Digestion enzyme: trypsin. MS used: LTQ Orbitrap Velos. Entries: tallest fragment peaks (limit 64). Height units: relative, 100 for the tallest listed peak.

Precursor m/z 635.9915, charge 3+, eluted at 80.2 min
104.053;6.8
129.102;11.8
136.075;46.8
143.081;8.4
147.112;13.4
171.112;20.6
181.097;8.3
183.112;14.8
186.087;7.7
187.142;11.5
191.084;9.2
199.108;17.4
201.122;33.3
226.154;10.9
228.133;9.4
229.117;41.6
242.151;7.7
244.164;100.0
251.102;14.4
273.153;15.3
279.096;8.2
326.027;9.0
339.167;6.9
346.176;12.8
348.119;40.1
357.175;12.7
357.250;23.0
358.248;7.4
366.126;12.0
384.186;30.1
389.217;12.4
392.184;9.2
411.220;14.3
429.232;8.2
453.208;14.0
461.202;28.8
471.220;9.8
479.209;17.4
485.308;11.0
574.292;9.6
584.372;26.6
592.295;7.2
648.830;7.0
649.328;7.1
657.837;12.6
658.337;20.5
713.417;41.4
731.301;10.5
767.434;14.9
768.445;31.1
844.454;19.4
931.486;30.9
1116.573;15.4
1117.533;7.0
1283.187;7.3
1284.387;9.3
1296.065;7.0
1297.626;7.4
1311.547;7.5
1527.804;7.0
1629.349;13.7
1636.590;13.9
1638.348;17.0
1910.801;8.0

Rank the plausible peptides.
LN(deam)YSLPTGQSMEVQLPK
Confidence in the match: good

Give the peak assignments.
mz,ion
104.053,imm M
129.102,y1-18
136.075,imm Y
147.112,y1
171.112,PT-28 internal
181.097,PT-18 internal
186.087,GQ internal
199.108,PT internal
201.122,a2
226.154,y2-18
228.133,VQ internal
229.117,b2
242.151,QL internal
244.164,y2
251.102,YS internal
279.096,N(deam)Y internal
339.167,EVQ-18 internal
348.119,SME internal
357.175,EVQ internal
357.250,y3
366.126,N(deam)YS internal
384.186,PTGQ internal
392.184,b3
461.202,b4-18
471.220,PTGQS internal
479.209,b4
485.308,y4
574.292,b5-18
584.372,y5
592.295,b5
648.830,y12-18^2+
649.328,y12-17^2+
657.837,y12^2+
713.417,y6
844.454,y7
931.486,y8
1116.573,y10
1297.626,y12-17

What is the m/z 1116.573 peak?
The ion at m/z 1116.573 is y10, corresponding to the last 10 residues (GQSMEVQLPK), charge 1+.

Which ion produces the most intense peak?
The peak at m/z 244.164 comes from y2, that is, the last 2 residues (PK), charge 1+.

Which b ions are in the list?
b2, b3, b4 and b5.